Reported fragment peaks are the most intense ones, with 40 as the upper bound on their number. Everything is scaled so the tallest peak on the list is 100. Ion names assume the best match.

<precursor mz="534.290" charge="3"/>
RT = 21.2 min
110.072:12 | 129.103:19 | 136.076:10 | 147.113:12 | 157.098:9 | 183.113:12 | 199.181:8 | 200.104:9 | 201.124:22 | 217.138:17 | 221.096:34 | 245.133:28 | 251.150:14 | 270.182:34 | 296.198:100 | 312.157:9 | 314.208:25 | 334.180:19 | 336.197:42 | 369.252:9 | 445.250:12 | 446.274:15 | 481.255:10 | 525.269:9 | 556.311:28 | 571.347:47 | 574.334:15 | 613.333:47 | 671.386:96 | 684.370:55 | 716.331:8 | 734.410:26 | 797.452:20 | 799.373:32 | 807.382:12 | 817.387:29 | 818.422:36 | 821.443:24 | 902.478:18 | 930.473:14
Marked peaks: y4 at 446.274, y5 +Q at 574.334, y6 +P at 671.386, y6++ at 336.197, b7 at 817.387, b8 +I at 930.473, b7-H2O at 799.373, a8 at 902.478
Suggested sequence: FRDPEATIPQAVTR (90%)
Modified residues: none; Elemental formula: C70H113N21O22; Calculated mass: 1599.8369 Da; Cleavages seen: 4 of 13; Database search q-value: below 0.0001; Protein: Yip1 domain-containing protein (DVU_0859, Q72DS0); Position in protein: 102-115; Order not shown by the fragments: F1-T7, A11-R14

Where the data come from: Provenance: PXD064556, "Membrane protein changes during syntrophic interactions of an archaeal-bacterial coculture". The study covers Nitratidesulfovibrio vulgaris str. Hildenborough and Methanococcus maripaludis S2. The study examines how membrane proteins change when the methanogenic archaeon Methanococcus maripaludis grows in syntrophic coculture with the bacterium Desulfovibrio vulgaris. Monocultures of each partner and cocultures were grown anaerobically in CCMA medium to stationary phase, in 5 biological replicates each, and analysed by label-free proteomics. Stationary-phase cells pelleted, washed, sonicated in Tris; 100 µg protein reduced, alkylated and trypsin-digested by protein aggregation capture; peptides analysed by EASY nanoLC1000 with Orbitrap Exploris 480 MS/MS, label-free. Experimental condition: material: whole cells; medium: CCMA medium, anaerobic, 37 °C; time: stationary phase. Enzyme used for proteolysis: trypsin. Recorded with HCD fragmentation (instrument: Orbitrap Exploris 480).